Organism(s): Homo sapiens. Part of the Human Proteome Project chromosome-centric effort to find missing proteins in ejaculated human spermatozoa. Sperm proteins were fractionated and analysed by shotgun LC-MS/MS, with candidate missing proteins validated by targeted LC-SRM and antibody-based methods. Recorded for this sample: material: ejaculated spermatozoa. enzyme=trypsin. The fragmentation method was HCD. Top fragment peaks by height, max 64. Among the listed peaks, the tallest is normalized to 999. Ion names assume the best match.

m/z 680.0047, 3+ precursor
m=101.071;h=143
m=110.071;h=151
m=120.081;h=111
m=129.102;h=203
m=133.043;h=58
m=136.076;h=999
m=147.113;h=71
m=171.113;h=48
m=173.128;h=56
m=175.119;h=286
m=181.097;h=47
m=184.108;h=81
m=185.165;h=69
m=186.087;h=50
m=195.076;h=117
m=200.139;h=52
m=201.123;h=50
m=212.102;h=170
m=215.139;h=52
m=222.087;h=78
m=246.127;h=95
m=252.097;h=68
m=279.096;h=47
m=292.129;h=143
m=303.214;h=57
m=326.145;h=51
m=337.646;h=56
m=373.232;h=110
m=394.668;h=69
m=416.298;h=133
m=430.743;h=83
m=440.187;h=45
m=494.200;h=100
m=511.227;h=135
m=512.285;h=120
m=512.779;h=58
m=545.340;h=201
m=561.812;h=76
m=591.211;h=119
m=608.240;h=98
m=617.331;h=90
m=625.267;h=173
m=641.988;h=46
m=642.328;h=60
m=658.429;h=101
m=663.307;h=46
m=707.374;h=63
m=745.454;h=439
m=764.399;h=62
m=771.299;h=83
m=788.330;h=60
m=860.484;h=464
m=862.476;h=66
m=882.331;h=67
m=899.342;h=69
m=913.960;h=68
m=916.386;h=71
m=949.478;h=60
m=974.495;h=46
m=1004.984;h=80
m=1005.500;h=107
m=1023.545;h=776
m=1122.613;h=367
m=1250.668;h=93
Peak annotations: y1 175.119, y2 303.214, y3 416.298, y4 545.340, y5 658.429, y6 745.454, y6^2 373.232, y7 860.484, y7^2 430.743, y8 1023.545, y8^2 512.285, y9 1122.613, y9^2 561.812, y10 1250.668, y11^2 707.374, y12^2 764.399, y16^2 913.960, y17^3 641.988, b2 212.102, b4 326.145, b5 440.187, b6 511.227, b7 625.267, b8 788.330, b9 916.386, y3-NH3^2 200.139, y10-NH3^2 617.331, b2-NH3 195.076, b3-NH3 252.097, b6-NH3 494.200, b7-NH3 608.240, b8-NH3 771.299, a2 184.108, SL-CO internal 173.128, NA internal 186.087, SL internal 201.123, YD internal 279.096, YQ internal 292.129, Q immonium 101.071, Y immonium 136.076, y17^3 isotope 642.328
Peptide call: NPGGNANYQVYDSLELKR [95%]
Modifications: none; Theoretical neutral mass: 2036.9916 Da; Mass error: +0.3 ppm; Intensity explained: 78%; Cleavages seen: 16 of 17; Protein: Uncharacterized protein SPEM2 (SPEM2, Q0P670); Protein's organism: Homo sapiens; Neutral mass: 2036.992 Da